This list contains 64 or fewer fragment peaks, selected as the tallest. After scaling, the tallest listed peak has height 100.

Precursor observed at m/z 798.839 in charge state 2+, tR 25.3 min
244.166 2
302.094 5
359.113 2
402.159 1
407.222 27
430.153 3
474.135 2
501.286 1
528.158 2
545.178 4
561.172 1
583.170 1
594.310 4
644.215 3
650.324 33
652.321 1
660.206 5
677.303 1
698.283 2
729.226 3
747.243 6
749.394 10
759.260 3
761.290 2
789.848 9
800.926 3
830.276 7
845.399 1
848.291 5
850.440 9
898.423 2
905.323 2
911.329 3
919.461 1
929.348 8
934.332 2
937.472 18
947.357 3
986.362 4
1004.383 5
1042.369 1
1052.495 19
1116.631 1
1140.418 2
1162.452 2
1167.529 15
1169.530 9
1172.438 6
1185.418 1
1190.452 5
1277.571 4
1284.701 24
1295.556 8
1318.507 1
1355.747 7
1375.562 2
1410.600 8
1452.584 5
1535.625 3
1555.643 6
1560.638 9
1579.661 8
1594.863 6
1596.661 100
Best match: ADDQDDSTVGWYPK, 99%
Share of listed intensity explained: 73%
Bond coverage: 11 of 13
Source protein: Band 7 domain-containing protein (PDIGIT_LOCUS8537, A0A9W4UGB0)
Residues: 115-128
Order taken from the database: A1-D2, P13-K14
Identified fragments: 244.166: y2; 302.094: b3; 402.159: a4; 407.222: y3; 430.153: b4; 528.158: b5-NH3; 545.178: b5; 650.324: y5; 660.206: b6; 729.226: b7-H2O; 747.243: b7; 749.394: y6; 789.848: parent-H2O^2; 830.276: b8-H2O; 848.291: b8; 850.440: y7; 919.461: y8-H2O; 929.348: b9-H2O; 937.472: y8; 947.357: b9; 986.362: b10-H2O; 1004.383: b10; 1052.495: y9; 1162.452: a11; 1167.529: y10; 1172.438: b11-H2O; 1190.452: b11; 1277.571: y11-H2O; 1295.556: y11; 1410.600: y12; 1596.661: parent

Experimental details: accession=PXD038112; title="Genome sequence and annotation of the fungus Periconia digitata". Derived from Periconia digitata. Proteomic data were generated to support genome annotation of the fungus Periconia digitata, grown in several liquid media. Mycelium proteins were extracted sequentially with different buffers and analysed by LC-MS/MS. Sample details: strain: Y3 (CNCM I-4278); material: mycelium. Protein digestion was performed with trypsin. What were the spectra measured on? timsTOF Pro.